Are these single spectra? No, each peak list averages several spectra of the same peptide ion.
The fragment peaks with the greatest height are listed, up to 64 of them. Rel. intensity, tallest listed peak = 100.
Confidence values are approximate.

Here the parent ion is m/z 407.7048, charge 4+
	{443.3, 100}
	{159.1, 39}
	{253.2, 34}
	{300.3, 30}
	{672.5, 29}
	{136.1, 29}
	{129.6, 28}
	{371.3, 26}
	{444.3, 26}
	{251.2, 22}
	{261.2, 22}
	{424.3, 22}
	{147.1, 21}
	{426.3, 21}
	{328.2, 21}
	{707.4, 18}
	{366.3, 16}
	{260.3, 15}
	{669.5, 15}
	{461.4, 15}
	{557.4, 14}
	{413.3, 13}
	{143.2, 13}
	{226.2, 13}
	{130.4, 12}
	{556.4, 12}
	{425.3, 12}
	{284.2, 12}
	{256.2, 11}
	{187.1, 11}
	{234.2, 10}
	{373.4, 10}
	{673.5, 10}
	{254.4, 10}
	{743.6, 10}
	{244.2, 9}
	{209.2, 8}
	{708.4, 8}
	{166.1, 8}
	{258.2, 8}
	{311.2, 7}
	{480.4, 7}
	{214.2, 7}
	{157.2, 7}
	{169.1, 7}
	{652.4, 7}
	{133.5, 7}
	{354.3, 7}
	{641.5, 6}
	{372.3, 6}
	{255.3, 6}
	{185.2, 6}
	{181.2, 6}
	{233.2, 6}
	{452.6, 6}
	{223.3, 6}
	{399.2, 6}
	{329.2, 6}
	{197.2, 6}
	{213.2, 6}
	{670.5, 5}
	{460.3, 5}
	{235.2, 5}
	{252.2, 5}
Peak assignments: 443.3: b4, 159.1: imm. W, 300.3: a3, 136.1: imm. Y, 444.3: b4 13C, 261.2: y2, 424.3: y3, 147.1: y1, 426.3: b4-NH3, 328.2: b3, 707.4: y5, 669.5: b6, 461.4: b8^2, 556.4: b5, 244.2: y2-NH3, 708.4: y5 13C, 311.2: b3-NH3, 480.4: y7^2, 214.2: b2, 652.4: b6-NH3, 354.3: y5^2, 197.2: b2-NH3, 670.5: b6 13C
Putative peptide: RGNDILHDPWYNK, 99%
Mods: none
Formula: C73H106N22O21
Calculated mass: 1626.7903 Da
Residues whose order the peaks leave open: R1-G2, H7-D8, P9-W10

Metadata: Biological source: Zea mays. Fragmentation method: HCD. Fragment masses are of low resolution, good to about 0.5 m/z.